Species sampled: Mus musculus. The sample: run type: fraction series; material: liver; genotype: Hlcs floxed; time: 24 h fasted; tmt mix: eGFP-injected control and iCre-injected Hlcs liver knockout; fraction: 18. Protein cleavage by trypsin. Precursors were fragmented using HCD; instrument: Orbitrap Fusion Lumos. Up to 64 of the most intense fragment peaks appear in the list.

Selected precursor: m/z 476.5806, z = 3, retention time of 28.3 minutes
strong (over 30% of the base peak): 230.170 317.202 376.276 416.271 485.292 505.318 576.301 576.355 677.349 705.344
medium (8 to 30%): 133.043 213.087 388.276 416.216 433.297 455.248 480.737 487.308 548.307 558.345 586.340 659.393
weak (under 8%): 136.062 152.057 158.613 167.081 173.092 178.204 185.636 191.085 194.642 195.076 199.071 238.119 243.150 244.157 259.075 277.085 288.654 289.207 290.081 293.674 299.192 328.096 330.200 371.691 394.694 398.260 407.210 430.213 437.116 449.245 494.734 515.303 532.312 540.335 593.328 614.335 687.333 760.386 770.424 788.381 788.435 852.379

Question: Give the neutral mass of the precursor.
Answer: Neutral mass = 3 × (m/z − 1.00728) = 1426.720 Da.

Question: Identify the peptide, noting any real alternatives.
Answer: (+229.16)-SVC(+57.02)EM(+15.99)AEK(+229.16) [99%]

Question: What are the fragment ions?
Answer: 133.04 is immonium C(cam) | 230.17 is cleaved tag | 244.16 is y2-18^2+ | 259.08 is internal EM(+15.99)-18 | 277.09 is internal EM(+15.99) | 289.21 is a1 | 290.08 is internal C(+57.02)E | 317.20 is b1 | 376.28 is y1 | 388.28 is a2 | 398.26 is b2-18 | 416.27 is b2 | 437.12 is internal C(+57.02)EM(+15.99) | 455.25 is precursor-64^3+ | 487.31 is y2-18 | 505.32 is y2 | 548.31 is a3 | 558.35 is y3-18 | 576.30 is b3 | 576.36 is y3 | 659.39 is y4-64 | 677.35 is a4 | 687.33 is b4-18 | 705.34 is b4 | 788.38 is b5-64 | 788.44 is y5-64 | 852.38 is b5

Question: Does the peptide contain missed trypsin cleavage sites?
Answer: None.

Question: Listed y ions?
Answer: y1, y2 and y3.

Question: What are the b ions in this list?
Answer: b1, b2, b3, b4 and b5.